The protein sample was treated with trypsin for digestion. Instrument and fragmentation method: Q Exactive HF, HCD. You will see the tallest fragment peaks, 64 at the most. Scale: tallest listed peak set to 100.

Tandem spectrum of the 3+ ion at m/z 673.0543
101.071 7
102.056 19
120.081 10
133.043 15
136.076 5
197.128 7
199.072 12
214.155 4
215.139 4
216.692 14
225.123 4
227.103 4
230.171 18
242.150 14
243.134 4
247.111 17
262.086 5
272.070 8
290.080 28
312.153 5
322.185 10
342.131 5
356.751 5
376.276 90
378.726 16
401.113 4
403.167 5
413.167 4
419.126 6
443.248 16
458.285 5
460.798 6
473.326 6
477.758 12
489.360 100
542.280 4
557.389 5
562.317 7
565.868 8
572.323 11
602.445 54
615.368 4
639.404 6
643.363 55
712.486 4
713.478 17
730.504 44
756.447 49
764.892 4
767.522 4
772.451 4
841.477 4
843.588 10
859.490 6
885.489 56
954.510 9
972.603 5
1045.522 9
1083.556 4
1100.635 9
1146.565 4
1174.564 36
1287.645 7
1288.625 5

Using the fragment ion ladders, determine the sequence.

The precursor ion at m/z 673.0543 carries charge 3+, so its neutral mass is 2016.141 Da.

From the C-terminus, the y series, with water plus one proton (19.018) as its origin:
y1 376.276: +357.258 = K(+229.16)
y2 489.360: +113.084 = L/I
y3 602.445: +113.085 = L/I
y4 730.504: +128.059 = Q
y5 843.588: +113.084 = L/I
Mass difference, last y ion to MH+: 1173.56 = a gap, not read here

b ladder, starting at 1.007 for a proton, read from the N-terminus:
b2 458.285: +457.278 = a gap (could be D + L/I, or E + V, after taking off the terminal +229.16, in either order)
b3 572.323: +114.038 = N
b4 643.363: +71.040 = A
b5 756.447: +113.084 = L/I
b6 885.489: +129.042 = E
b7 1045.522: +160.033 = C(+57.02)
b8 1174.564: +129.042 = E
b9 1287.645: +113.081 = L/I

From these steps alone: <457.278>NALEC[+57.0215]ELQLLK[+229.1629]. L is written for L/I.

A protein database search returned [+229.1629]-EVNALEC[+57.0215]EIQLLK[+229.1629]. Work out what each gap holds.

- [+229.1629]-EV: calculated 457.274, observed 457.278
Peptide mass: 2016.133 Da (calculated).

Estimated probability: 99%
Interpreted peaks:
m/z 101.071: immonium Q
m/z 102.056: immonium E
m/z 133.043: immonium C(cam)
m/z 214.155: int IQ-CO
m/z 215.139: int LE-CO
m/z 225.123: int LE-H2O
m/z 230.171: tag ion
m/z 242.150: int IQ
m/z 243.134: int LE
m/z 262.086: int EC[+57.0215]-CO
m/z 272.070: int EC[+57.0215]-H2O
m/z 290.080: int EC[+57.0215]
m/z 376.276: y1
m/z 401.113: int EC[+57.0215]E-H2O
m/z 403.167: int LEC[+57.0215]
m/z 419.126: int EC[+57.0215]E
m/z 458.285: b2
m/z 489.360: y2
m/z 572.323: b3
m/z 602.445: y3
m/z 615.368: a4
m/z 643.363: b4
m/z 713.478: y4-NH3
m/z 730.504: y4
m/z 756.447: b5
m/z 843.588: y5
m/z 885.489: b6
m/z 1045.522: b7
m/z 1146.565: a8
m/z 1174.564: b8
m/z 1287.645: b9